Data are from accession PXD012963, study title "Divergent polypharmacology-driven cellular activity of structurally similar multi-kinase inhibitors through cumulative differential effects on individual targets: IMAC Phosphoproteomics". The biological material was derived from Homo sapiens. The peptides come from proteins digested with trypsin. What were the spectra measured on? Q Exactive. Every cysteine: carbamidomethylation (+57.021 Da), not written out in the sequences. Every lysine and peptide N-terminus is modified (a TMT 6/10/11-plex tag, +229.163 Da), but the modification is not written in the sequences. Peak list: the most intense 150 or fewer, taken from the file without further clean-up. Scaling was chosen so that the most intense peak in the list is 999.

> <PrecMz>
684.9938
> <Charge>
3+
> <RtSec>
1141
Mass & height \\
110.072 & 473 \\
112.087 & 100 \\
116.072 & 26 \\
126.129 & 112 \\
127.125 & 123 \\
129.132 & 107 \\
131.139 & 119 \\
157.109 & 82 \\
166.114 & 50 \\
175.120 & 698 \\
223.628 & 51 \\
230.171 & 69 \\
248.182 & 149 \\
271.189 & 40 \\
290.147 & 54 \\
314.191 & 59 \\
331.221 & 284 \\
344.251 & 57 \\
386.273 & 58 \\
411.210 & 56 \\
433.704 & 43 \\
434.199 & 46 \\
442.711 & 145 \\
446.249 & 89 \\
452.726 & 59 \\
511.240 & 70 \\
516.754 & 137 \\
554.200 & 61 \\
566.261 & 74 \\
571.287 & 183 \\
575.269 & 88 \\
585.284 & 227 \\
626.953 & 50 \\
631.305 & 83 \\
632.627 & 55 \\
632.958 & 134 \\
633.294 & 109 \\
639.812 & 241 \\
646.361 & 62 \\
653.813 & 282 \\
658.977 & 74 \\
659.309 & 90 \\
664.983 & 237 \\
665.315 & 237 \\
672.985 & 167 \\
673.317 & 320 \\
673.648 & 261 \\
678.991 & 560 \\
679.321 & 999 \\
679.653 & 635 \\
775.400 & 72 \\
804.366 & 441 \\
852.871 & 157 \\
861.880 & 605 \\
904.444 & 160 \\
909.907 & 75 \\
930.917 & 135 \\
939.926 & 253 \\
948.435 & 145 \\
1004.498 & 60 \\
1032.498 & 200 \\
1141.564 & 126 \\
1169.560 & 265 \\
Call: RMEEEQHHWDDRR (99%)
Modifications: only the fixed ones; Theoretical neutral mass: 2051.9547 Da; Matched intensity: 74%; Protein match: Zinc finger RNA-binding protein (ZFR, Q96KR1); Protein's organism: Homo sapiens; Neutral mass: 2051.960 Da; Residues the ladder does not order: M2-E3, W9-D10
Assignments:
* 110.072 = immonium H
* 112.087 = immonium R-NH3
* 126.129 = reporter ion
* 127.125 = reporter ion
* 129.132 = reporter ion
* 131.139 = reporter ion
* 157.109 = y1-H2O
* 166.114 = y2++
* 175.120 = y1
* 223.628 = y3++
* 230.171 = intact tag
* 314.191 = y2-NH3
* 331.221 = y2
* 386.273 = b1
* 433.704 = y6-H2O++
* 434.199 = y6-NH3++
* 442.711 = y6++
* 446.249 = y3
* 452.726 = b5++
* 511.240 = y7++
* 516.754 = b6++
* 554.200 = int(HWDD)
* 566.261 = y8-H2O++
* 575.269 = y8++
* 585.284 = b7++
* 646.361 = b3
* 653.813 = b8++
* 678.991 = precursor-H2O+++
* 679.321 = precursor-NH3+++
* 679.653 = precursor-NH3+++ M+1
* 775.400 = b4
* 804.366 = b10++
* 852.871 = b11-H2O++
* 861.880 = b11++
* 904.444 = b5
* 930.917 = b12-H2O++
* 939.926 = b12++
* 1032.498 = b6
* 1141.564 = a7
* 1169.560 = b7